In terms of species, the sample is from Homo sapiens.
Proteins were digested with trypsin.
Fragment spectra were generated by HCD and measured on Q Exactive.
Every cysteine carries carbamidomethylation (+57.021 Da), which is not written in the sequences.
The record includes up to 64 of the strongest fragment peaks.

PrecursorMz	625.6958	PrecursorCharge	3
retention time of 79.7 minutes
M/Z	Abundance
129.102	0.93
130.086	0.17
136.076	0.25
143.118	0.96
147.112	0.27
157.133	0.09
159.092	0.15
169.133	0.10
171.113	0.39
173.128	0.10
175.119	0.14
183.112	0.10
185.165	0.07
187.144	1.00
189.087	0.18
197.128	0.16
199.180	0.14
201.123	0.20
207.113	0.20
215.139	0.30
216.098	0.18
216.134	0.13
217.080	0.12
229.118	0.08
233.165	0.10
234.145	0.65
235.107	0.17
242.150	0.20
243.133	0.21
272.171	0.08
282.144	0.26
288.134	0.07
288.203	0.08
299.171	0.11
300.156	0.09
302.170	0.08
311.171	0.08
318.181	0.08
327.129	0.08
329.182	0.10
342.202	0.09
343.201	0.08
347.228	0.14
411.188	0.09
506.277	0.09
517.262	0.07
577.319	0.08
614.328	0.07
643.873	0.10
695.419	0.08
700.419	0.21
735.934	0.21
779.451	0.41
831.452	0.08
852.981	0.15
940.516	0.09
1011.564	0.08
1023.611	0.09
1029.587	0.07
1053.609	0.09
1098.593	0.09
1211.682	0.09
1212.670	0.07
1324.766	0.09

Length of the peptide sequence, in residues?
It contains 18 residues.

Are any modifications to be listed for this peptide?
None.

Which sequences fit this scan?
* GLFSAITRPTAVNSLISK (confidence 0.99)

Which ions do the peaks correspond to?
147.112 is y1, 234.145 is y2, 347.228 is y3, 1029.587 is y10, 643.873 is y12^2+, 700.419 is y13^2+, 735.934 is y14^2+, 779.451 is y15^2+, 852.981 is y16^2+, 171.113 is b2, 318.181 is b3, 129.102 is y1-H2O, 130.086 is y1-NH3, 216.134 is y2-H2O, 1098.593 is b11-NH3, 143.118 is a2

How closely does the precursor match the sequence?
The computed m/z is 625.6948; the error is therefore +1.6 ppm.

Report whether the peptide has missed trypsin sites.
Count: 0.

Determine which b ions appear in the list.
b2 and b3.